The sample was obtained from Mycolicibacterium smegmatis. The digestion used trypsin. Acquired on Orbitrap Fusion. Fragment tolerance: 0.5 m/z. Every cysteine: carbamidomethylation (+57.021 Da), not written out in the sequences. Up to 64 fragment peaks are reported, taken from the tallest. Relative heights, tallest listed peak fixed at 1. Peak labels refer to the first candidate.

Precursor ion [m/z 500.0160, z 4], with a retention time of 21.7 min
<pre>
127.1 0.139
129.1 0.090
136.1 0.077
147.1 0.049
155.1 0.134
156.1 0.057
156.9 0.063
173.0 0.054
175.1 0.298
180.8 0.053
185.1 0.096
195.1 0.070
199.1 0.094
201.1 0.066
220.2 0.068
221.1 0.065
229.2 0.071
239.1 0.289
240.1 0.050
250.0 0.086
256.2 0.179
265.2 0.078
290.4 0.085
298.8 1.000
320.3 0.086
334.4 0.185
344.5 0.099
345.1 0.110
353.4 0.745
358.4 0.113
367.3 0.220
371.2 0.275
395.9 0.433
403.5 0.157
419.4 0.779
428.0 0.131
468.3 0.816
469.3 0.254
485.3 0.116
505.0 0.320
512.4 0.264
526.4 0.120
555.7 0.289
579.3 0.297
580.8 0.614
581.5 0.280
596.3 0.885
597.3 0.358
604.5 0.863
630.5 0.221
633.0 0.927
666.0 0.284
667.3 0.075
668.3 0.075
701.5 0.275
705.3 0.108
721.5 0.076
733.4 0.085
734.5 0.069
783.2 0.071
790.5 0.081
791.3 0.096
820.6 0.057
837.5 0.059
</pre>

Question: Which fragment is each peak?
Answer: 175.1 = y1; 667.3 = y6; 334.4 = y6++; 837.5 = y8; 419.4 = y8++; 512.4 = y10++; 371.2 = y11+++; 604.5 = y12++; 403.5 = y12+++; 633.0 = y13++; 256.2 = b2; 468.3 = b4; 733.4 = b6; 367.3 = b6++; 790.5 = b7; 395.9 = b7++; 580.8 = b11++; 630.5 = b12++; 666.0 = b13++; 721.5 = y7-NH3; 820.6 = y8-NH3; 239.1 = b2-NH3; 705.3 = a6; 298.8 = b5++ or y5++; 579.3 = b5-NH3 or y5-NH3; 596.3 = y5 or b5; 701.5 = b14++ or y14++; 469.3 = b4 M+1

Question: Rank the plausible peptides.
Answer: VRPDQHGPSADVAAPPARR
ID confidence: 99%

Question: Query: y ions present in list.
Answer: y1, y6, y8, y10, y11, y12 and y13.

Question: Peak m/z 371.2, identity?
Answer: You are looking at y11+++ at m/z 371.2, which corresponds to the last 11 residues (SADVAAPPARR), charge 3+.

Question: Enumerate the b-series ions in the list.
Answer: b2, b4, b6, b7, b11, b12 and b13.